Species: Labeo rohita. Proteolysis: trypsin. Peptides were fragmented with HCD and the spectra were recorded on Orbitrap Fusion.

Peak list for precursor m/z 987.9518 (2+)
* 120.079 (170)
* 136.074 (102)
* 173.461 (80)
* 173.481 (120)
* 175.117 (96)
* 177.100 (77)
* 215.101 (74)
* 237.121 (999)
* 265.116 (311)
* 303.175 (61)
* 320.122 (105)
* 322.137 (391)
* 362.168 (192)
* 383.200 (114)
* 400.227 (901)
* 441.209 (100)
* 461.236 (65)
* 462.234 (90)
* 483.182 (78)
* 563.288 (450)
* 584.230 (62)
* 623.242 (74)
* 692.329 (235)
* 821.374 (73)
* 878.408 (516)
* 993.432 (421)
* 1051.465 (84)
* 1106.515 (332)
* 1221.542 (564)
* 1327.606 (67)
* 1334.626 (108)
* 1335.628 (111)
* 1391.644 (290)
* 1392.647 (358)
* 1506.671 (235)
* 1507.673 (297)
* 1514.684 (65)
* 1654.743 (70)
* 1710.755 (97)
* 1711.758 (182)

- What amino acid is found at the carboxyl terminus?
  Arginine, written R.

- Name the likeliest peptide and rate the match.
  TYGFDGLDLDWEYPGAR, 0.99

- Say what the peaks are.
  a2 = 237.121, y4 = 400.227, y10 = 1221.542, y7 = 878.408, y5 = 563.288, y8 = 993.432, b3 = 322.137, y12 iso1 = 1392.647, y9 = 1106.515, b2 = 265.116, y13 iso1 = 1507.673, y12 = 1391.644, y6 = 692.329, y13 = 1506.671, y15 iso1 = 1711.758, immonium F = 120.079, y4-NH3 = 383.200, y11 iso1 = 1335.628, y11 = 1334.626, int(GFD) = 320.122, immonium Y = 136.074, y15 = 1710.755, y1 = 175.117, int(YGFD) = 483.182, b6-H2O = 623.242, b5 = 584.230, y3 = 303.175
Probable co-eluting peptide: DVFVWYLTEGC(cam)ESQIK (2+), giving b2 = 215.101, b3 = 362.168, b4 = 461.236, y7 = 821.374, y9 = 1051.465, y11 = 1327.606